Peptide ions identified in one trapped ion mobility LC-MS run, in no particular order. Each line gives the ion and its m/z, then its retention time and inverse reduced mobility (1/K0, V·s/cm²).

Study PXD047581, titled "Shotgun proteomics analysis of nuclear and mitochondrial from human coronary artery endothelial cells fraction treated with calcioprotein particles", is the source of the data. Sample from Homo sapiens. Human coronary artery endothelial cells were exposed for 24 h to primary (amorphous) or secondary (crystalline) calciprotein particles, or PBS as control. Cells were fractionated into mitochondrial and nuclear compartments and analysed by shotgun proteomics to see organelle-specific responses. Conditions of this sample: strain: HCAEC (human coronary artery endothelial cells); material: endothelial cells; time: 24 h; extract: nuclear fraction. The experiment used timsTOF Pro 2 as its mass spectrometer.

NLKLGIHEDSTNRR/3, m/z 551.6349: 9.0 min, 1/K0 0.834
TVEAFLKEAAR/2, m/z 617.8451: 21.7 min, 1/K0 0.961
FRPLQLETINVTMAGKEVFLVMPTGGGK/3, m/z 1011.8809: 47.7 min, 1/K0 1.185
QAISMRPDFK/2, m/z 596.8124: 16.6 min, 1/K0 0.896
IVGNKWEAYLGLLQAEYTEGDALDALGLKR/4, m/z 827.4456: 50.8 min, 1/K0 1.059
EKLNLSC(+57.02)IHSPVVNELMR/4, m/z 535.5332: 33.9 min, 1/K0 0.856
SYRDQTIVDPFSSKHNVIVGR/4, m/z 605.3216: 24.6 min, 1/K0 0.892
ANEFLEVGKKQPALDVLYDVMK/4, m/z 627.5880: 44.4 min, 1/K0 0.885
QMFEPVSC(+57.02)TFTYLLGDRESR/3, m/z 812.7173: 46.3 min, 1/K0 1.025
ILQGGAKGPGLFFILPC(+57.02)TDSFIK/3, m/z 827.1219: 50.3 min, 1/K0 0.946
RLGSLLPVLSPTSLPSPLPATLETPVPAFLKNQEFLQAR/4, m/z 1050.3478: 52.1 min, 1/K0 1.154
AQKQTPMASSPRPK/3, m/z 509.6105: 7.1 min, 1/K0 0.837
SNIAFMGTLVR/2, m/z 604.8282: 35.1 min, 1/K0 0.910
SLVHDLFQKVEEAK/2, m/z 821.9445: 34.2 min, 1/K0 1.131
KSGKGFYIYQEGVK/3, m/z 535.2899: 13.9 min, 1/K0 0.847
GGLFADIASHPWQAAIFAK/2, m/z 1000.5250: 46.8 min, 1/K0 1.272
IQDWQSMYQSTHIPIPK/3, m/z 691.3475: 36.7 min, 1/K0 0.968
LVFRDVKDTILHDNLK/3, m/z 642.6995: 28.2 min, 1/K0 0.905
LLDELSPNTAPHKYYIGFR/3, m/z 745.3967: 32.6 min, 1/K0 0.954
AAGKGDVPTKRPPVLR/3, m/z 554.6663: 9.0 min, 1/K0 0.908
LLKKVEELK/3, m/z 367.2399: 9.8 min, 1/K0 0.683
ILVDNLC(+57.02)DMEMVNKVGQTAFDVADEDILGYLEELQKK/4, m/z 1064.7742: 54.1 min, 1/K0 1.144
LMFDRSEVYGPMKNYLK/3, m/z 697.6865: 33.6 min, 1/K0 0.961
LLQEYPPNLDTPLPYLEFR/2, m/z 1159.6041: 50.2 min, 1/K0 1.281
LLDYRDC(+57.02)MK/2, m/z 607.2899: 16.4 min, 1/K0 0.938
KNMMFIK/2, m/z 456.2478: 13.6 min, 1/K0 0.819
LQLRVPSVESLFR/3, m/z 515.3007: 43.2 min, 1/K0 0.768
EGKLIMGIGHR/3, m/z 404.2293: 12.4 min, 1/K0 0.725
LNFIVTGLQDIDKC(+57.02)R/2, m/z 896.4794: 39.7 min, 1/K0 1.188
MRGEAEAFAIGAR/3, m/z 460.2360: 17.4 min, 1/K0 0.778
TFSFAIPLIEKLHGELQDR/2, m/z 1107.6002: 46.9 min, 1/K0 1.355
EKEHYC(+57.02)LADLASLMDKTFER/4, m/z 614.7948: 42.4 min, 1/K0 0.903
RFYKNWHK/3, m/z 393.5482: 7.2 min, 1/K0 0.724
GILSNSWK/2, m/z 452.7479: 20.5 min, 1/K0 0.791
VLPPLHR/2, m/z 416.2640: 14.0 min, 1/K0 0.783
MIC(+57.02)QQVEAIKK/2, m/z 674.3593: 12.9 min, 1/K0 0.971
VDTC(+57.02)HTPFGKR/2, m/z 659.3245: 8.7 min, 1/K0 0.958
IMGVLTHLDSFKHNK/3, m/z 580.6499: 22.1 min, 1/K0 0.855
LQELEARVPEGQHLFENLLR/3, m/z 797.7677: 39.7 min, 1/K0 1.026
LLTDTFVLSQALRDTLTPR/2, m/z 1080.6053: 48.9 min, 1/K0 1.357
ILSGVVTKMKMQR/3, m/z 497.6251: 17.0 min, 1/K0 0.830
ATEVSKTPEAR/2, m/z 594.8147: 7.1 min, 1/K0 0.896
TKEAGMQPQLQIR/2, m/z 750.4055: 15.9 min, 1/K0 1.008
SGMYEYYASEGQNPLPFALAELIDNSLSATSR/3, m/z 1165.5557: 54.4 min, 1/K0 1.147
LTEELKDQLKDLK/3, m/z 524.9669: 21.5 min, 1/K0 0.811
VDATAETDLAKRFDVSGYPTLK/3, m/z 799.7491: 35.2 min, 1/K0 0.993
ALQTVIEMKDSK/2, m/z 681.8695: 17.4 min, 1/K0 1.010
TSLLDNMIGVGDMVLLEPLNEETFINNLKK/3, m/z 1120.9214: 53.8 min, 1/K0 1.089
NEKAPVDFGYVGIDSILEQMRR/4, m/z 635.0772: 46.3 min, 1/K0 0.940
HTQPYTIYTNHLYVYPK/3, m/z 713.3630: 25.6 min, 1/K0 0.991
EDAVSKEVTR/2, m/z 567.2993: 8.0 min, 1/K0 0.898
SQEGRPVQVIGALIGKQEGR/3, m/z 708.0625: 28.6 min, 1/K0 0.980
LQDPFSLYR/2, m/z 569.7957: 34.1 min, 1/K0 0.892
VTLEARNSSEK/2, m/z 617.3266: 22.1 min, 1/K0 0.976
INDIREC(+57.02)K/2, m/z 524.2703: 7.5 min, 1/K0 0.866
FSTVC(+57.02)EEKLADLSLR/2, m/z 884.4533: 30.9 min, 1/K0 1.138
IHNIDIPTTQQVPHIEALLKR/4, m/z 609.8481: 34.8 min, 1/K0 0.871
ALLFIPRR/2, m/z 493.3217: 23.9 min, 1/K0 0.864
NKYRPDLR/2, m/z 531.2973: 7.4 min, 1/K0 0.876
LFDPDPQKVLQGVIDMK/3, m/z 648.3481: 47.4 min, 1/K0 0.844
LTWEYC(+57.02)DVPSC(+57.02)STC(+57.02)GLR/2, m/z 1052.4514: 32.9 min, 1/K0 1.168
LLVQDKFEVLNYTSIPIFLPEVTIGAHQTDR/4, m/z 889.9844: 51.4 min, 1/K0 1.122
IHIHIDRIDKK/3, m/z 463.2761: 10.1 min, 1/K0 0.721
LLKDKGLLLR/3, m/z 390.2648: 16.9 min, 1/K0 0.763
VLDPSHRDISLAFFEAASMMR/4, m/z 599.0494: 46.0 min, 1/K0 0.897